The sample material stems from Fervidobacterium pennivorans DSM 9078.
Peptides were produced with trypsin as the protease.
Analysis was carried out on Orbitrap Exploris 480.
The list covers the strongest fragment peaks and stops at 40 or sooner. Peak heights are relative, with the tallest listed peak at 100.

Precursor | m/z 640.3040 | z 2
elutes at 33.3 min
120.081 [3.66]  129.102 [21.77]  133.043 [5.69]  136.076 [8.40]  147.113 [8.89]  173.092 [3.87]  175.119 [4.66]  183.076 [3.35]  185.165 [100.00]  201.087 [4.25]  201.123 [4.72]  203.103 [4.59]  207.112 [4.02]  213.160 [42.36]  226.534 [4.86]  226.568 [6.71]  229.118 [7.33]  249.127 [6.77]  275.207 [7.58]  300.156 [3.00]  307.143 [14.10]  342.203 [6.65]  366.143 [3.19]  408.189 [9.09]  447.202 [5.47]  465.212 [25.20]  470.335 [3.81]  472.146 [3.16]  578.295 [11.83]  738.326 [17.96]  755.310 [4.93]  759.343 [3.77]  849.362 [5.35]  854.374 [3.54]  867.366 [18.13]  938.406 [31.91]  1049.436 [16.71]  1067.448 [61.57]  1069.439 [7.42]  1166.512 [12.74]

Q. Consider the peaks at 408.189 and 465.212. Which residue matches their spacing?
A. A gap of 57.023 fits glycine (G), residue mass 57.021.

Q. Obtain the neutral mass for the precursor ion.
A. The neutral mass is 1278.593 Da, from (m/z − 1.00728) × 2.

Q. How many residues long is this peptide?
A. 11 residues long.

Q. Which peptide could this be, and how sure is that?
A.
1. IVEAEC[+57.0215]LGTC[+57.0215]K (99%)

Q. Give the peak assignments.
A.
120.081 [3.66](none)  129.102 [21.77](y(1)-H2O)  133.043 [5.69](immonium C(cam))  136.076 [8.40](none)  147.113 [8.89](y(1))  173.092 [3.87](internal EA-CO)  175.119 [4.66](none)  183.076 [3.35](internal EA-H2O)  185.165 [100.00](a(2))  201.087 [4.25](internal EA)  201.123 [4.72](internal VE-CO)  203.103 [4.59](none)  207.112 [4.02](none)  213.160 [42.36](b(2))  226.534 [4.86](none)  226.568 [6.71](none)  229.118 [7.33](internal VE)  249.127 [6.77](none)  275.207 [7.58](none)  300.156 [3.00](internal VEA)  307.143 [14.10](y(2))  342.203 [6.65](b(3))  366.143 [3.19](none)  408.189 [9.09](y(3))  447.202 [5.47](y(4)-H2O)  465.212 [25.20](y(4))  470.335 [3.81](none)  472.146 [3.16](none)  578.295 [11.83](y(5))  738.326 [17.96](y(6))  755.310 [4.93](none)  759.343 [3.77](none)  849.362 [5.35](y(7)-H2O)  854.374 [3.54](none)  867.366 [18.13](y(7))  938.406 [31.91](y(8))  1049.436 [16.71](y(9)-H2O)  1067.448 [61.57](y(9))  1069.439 [7.42](none)  1166.512 [12.74](y(10))

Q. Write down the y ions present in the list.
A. y1, y2, y3, y4, y5, y6, y7, y8, y9 and y10.

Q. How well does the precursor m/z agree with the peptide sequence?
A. m/z calculated: 640.3047. Resulting error: -1.1 ppm.

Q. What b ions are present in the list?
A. b2 and b3.